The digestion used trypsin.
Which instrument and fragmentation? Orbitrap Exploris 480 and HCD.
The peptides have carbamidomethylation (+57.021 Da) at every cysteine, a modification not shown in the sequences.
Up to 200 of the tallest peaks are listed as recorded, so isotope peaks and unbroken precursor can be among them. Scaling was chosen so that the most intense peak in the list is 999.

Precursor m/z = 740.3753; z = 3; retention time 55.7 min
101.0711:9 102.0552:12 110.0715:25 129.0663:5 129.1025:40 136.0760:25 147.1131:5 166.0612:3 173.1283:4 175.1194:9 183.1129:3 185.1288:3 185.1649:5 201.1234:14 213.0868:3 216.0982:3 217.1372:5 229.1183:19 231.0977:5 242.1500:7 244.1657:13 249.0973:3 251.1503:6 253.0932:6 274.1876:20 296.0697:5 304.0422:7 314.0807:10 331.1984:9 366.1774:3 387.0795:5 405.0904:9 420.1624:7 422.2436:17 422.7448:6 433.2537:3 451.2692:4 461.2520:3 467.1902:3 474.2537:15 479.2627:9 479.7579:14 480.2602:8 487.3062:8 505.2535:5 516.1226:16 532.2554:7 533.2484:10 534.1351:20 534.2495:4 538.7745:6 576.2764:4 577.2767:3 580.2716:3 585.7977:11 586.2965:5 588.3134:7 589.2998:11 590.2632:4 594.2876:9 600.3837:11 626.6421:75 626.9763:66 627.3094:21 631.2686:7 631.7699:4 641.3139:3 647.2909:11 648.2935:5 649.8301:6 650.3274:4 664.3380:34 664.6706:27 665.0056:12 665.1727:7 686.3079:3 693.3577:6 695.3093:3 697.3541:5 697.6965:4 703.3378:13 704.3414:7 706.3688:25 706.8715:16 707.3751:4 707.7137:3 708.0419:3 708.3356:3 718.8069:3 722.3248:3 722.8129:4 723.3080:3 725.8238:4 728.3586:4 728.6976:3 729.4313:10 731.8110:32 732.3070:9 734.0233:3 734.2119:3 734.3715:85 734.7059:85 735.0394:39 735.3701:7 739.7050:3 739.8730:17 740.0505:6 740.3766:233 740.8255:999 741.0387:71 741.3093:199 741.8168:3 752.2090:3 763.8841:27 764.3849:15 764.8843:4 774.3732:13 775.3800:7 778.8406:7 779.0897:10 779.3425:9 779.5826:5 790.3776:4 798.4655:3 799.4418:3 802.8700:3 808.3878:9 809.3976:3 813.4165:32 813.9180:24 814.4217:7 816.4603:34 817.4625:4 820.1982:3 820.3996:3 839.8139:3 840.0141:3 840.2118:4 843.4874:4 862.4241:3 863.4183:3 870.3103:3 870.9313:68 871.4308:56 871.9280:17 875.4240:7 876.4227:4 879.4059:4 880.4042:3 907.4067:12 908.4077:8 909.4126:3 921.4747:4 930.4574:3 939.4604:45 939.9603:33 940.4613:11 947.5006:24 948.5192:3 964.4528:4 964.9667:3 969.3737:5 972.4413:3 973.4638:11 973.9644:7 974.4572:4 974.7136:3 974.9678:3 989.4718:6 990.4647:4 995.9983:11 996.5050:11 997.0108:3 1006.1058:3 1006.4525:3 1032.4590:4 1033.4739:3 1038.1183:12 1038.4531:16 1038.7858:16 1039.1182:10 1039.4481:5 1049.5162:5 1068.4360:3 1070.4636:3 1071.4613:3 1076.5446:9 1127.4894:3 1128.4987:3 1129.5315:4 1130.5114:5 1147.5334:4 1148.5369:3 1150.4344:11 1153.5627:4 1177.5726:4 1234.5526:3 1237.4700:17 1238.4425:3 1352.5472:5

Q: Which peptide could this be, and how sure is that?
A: EVIHDVDIQPDDAAAAREVR - 99%

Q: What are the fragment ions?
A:
* 740.3766 = precursor+++
* 734.3715 = precursor-H2O+++
* 734.7059 = precursor-H2O+++ 13C
* 626.6421 = y17+++
* 870.9313 = y16++
* 626.9763 = y17+++ 13C
* 871.4308 = y16++ 13C
* 939.4604 = y17++
* 735.0394 = precursor-H2O+++ 13C2
* 664.3380 = y18+++
* 939.9603 = y17++ 13C
* 813.4165 = y15++
* 664.6706 = y18+++ 13C
* 763.8841 = y14++
* 110.0715 = H immonium
* 706.3688 = y13++
* 813.9180 = y15++ 13C
* 627.3094 = y17+++ 13C2
* 274.1876 = y2
* 229.1183 = b2
* 871.9280 = y16++ 13C2
* 422.2436 = y8++
* 706.8715 = y13++ 13C
* 764.3849 = y14++ 13C
* 479.7579 = y9++
* 201.1234 = a2
* 665.0056 = y18+++ 13C2
* 102.0552 = a1
* 940.4613 = y17++ 13C2
* 973.4638 = b18++
* 585.7977 = y11++
* 995.9983 = y18++
* 996.5050 = y18++ 13C
* 479.2627 = b4
* 175.1194 = y1
* 101.0711 = Q immonium
* 808.3878 = b7
* 594.2876 = b5
* 480.2602 = y9++ 13C
* 814.4217 = y15++ 13C2
* 735.3701 = precursor-H2O+++ 13C3
* 973.9644 = b18++ 13C
* 242.1500 = IQ internal
* 253.0932 = HD internal
* 649.8301 = y12++
* 693.3577 = b6
* 251.1503 = IH internal
* 422.7448 = y8++ 13C
* 586.2965 = y11++ 13C
* 921.4747 = b8
* 707.3751 = y13++ 13C2
* 650.3274 = y12++ 13C
* 843.4874 = y8
* 576.2764 = b5-H2O
* 790.3776 = b7-H2O
* 1153.5627 = y11-NH3
* 451.2692 = a4
* 964.4528 = b18-H2O++
* 764.8843 = y14++ 13C2
* 997.0108 = y18++ 13C2
* 930.4574 = y17-H2O++
* 862.4241 = y16-NH3++
* 366.1774 = IHD internal
* 213.0868 = PD internal
* 461.2520 = b4-H2O
* 809.3976 = b7 13C
* 467.1902 = HDVD internal
* 641.3139 = y12-NH3++